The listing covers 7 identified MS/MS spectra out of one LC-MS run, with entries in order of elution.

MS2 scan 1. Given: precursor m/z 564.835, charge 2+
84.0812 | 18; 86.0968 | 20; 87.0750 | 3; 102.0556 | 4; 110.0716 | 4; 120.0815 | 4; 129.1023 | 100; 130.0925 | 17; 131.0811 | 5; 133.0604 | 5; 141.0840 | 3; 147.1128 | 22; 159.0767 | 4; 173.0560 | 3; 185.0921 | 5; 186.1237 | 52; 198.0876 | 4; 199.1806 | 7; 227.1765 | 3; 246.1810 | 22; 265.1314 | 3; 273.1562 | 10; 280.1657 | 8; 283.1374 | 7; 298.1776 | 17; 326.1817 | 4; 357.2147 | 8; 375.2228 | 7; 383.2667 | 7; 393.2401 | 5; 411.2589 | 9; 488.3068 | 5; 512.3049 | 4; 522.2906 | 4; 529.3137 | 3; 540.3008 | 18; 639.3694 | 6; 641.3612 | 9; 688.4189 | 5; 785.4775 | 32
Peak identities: 147.11 y1, 246.18 y2, 375.22 y3, 488.31 y4, 688.42 y6, 785.48 y7, 393.24 y7++, 529.31 y10++, 159.08 b2, 641.36 b7, 129.10 y1-H2O, 357.21 y3-H2O, 198.09 b3-H2O, 326.18 b4-H2O, 131.08 a2, 273.16 int SGK, 280.17 int PSL-H2O, 298.18 int PSL, 411.26 int PSLI, 540.30 int PSLIE, 639.37 int PSLIEV, 84.08 imm K-NH3, 86.10 imm L/I, 102.06 imm E
Candidate peptides:
1) ASGKPSLIEVK: 99%
Share of listed intensity explained: 72%
Protein's organism: Streptococcus pneumoniae

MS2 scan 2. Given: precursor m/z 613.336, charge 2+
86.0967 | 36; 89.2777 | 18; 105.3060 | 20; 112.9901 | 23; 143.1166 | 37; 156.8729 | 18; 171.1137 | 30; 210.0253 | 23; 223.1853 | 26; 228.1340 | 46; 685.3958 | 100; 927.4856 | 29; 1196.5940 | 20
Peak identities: 685.40 y6, 927.49 y9, 171.11 b2, 228.13 b3, 143.12 a2, 86.10 imm L/I
Candidate peptides:
1) GLGAGGQPEVGRK: 90%
Share of listed intensity explained: 65%
Protein's organism: Streptococcus pneumoniae

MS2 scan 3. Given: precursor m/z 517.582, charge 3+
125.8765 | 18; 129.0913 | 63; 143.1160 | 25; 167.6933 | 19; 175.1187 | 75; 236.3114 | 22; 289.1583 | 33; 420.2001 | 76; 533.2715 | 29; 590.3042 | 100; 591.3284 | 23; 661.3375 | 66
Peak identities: 175.12 y1, 289.16 y3, 420.20 y4, 590.30 y6, 661.34 y7
Candidate peptides:
1) EDM(+15.99)KEQLAGLMGGR: 90%
Share of listed intensity explained: 64%
Protein's organism: Streptococcus pneumoniae

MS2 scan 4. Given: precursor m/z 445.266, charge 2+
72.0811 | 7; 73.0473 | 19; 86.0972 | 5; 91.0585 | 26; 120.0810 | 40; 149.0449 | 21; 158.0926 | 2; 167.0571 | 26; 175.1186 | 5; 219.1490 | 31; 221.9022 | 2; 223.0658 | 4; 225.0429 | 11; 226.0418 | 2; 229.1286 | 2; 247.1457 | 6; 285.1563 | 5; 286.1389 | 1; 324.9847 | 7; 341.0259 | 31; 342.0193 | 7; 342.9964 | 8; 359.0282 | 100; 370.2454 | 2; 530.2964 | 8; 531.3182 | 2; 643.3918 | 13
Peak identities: 175.12 y1, 530.30 y5, 643.39 y6, 247.15 b2, 158.09 y1-NH3, 229.13 y2-NH3, 219.15 a2, 285.16 int LGN, 72.08 imm V, 86.10 imm L/I, 120.08 imm F
Candidate peptides:
1) FVLGNIAR: 90%
Share of listed intensity explained: 31%
Protein's organism: Streptococcus pneumoniae

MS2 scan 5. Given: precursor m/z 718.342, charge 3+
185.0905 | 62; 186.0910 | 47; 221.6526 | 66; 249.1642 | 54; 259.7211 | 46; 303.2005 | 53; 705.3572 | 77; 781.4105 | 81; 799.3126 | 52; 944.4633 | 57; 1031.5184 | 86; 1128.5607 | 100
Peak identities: 303.20 y3, 781.41 y7, 944.46 y8, 1031.52 y9, 1128.56 y10, 185.09 int PS
Candidate peptides:
1) ITDNM(+15.99)TGIYPSYYTVDGVK: 90%
Share of listed intensity explained: 56%
Protein's organism: Streptococcus pneumoniae

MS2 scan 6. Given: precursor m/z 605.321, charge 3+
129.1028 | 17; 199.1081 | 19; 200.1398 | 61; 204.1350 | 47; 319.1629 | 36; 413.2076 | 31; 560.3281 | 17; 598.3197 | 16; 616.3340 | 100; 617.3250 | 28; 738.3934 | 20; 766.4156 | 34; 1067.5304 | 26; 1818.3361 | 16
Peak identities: 204.14 y2, 319.16 y3, 616.33 y6, 766.42 b7, 129.10 y1-H2O, 598.32 y6-H2O, 1067.53 b10-H2O, 200.14 a2, 199.11 int PT
Candidate peptides:
1) NIDRPGLMSTLPTVDGK: 90%
Share of listed intensity explained: 76%
Protein's organism: Streptococcus pneumoniae

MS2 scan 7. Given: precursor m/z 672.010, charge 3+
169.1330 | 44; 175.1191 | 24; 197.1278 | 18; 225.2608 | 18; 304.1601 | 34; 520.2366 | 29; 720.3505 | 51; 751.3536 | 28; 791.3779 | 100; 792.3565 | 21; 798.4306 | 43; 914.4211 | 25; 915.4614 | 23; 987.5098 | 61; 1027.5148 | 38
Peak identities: 175.12 y1, 304.16 y2, 520.24 y4, 720.35 y6, 791.38 y7, 987.51 y9, 751.35 b7, 914.42 b8, 1027.51 b9, 169.13 int PV-CO, 197.13 int PV
Candidate peptides:
1) SSSFKDVYLPVASISEER: 90%
Share of listed intensity explained: 81%
Protein's organism: Streptococcus pneumoniae

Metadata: The study's record names Streptococcus pneumoniae TIGR4 and Streptococcus pneumoniae D39. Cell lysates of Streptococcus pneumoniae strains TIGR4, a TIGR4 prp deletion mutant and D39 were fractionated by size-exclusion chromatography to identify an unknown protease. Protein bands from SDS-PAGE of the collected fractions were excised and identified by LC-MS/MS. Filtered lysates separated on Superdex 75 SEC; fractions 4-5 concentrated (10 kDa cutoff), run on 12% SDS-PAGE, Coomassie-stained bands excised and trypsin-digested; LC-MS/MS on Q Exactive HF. Experimental condition: strain: TIGR4; genotype: wild type; material: cell lysate; extract: size-exclusion fractions 4-5, >10 kDa, SDS-PAGE band. Proteins were subjected to digestion with trypsin. Acquisition was done on Q Exactive HF.